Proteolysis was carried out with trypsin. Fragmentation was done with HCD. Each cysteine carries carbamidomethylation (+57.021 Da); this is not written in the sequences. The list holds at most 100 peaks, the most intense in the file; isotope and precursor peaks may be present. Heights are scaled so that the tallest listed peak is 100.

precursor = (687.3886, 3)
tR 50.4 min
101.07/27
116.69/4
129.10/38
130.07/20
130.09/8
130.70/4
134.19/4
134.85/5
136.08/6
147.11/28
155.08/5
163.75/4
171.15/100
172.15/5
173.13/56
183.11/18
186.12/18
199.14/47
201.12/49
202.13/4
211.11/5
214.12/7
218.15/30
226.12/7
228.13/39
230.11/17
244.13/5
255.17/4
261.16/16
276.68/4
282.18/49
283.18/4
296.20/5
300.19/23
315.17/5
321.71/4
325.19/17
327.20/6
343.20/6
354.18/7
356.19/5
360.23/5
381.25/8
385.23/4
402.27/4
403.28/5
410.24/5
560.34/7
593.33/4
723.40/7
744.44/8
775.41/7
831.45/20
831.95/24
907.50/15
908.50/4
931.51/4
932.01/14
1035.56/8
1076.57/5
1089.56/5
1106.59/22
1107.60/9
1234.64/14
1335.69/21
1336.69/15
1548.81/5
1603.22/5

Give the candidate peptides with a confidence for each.
VVTVLNVTQAQYARDALAK
Posterior probability: 0.99

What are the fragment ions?
101.07,imm(Q)
129.10,y1-18
130.09,y1-17
136.08,imm(Y)
147.11,y1
171.15,a2
172.15,a2 13C
186.12,internal-NV-28
199.14,b2
201.12,y2-17
202.13,y2-17 13C
214.12,internal-NV
218.15,y2
228.13,internal-LN
230.11,internal-TQ
282.18,b3-18
283.18,b3-18 13C
300.19,b3
315.17,internal-NVT
327.20,internal-VLN
381.25,b4-18
402.27,y4
744.44,y7
831.45,y15^2
831.95,y15^2 13C
907.50,y8
908.50,y8 13C
931.51,y17^2
1035.56,y9
1089.56,y10-17
1106.59,y10
1107.60,y10 13C
1234.64,y11
1335.69,y12
1336.69,y12 13C
1548.81,y14

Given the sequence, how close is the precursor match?
Referenced to the computed m/z of 687.3881, the error is +0.7 ppm.

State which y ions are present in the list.
y1, y2, y4, y7, y8, y9, y10, y11, y12, y14, y15 and y17.